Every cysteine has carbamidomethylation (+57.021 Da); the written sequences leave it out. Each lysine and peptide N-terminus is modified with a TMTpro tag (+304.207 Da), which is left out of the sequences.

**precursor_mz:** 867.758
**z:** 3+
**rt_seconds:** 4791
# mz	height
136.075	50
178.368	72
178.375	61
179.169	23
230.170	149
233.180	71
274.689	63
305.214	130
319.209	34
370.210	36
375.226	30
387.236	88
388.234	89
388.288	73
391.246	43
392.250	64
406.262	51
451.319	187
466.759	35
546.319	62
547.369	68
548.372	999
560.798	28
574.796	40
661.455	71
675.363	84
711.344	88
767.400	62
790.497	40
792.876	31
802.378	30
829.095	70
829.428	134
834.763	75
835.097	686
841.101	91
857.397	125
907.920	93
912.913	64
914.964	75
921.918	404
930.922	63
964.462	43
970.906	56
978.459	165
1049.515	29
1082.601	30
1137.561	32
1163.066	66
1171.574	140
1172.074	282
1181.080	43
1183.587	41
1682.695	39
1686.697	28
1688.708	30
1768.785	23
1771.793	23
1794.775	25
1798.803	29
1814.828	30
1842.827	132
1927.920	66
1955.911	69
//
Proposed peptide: TAS[Phospho]ETRSEGSEYEEIPK
How sure: fairly high, 95%
Calculated mass: 2600.2504 Da | Explained intensity: 61% | Taxon: Mus musculus | Precursor neutral mass: 2600.252 Da | Stretches of unproven order: A2-E4, T5-E11, Y12-E13
Peaks accounted for: 451.319 is y1; 548.372 is y2; 274.689 is y2++; 661.455 is y3; 790.497 is y4; 1082.601 is y6; 914.964 is y13++; 406.262 is b1; 970.906 is b14++; 387.236 is y4-NH3++; 1049.515 is y16-H3PO4++; 546.319 is b3-H3PO4; 675.363 is b4-H3PO4; 466.759 is b6-H3PO4++; 574.796 is b8-H3PO4++; 711.344 is b11-H3PO4++; 792.876 is b12-H3PO4++; 857.397 is b13-H3PO4++; 1842.827 is b14-H3PO4; 921.918 is b14-H3PO4++; 1955.911 is b15-H3PO4; 978.459 is b15-H3PO4++; 835.097 is p-H3PO4+++; 136.075 is immonium Y; 305.214 is tag ion

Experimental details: Source species: Mus musculus. The digesting enzyme was trypsin. Mass spectrometer: Orbitrap Fusion Lumos. Fragmentation method: HCD.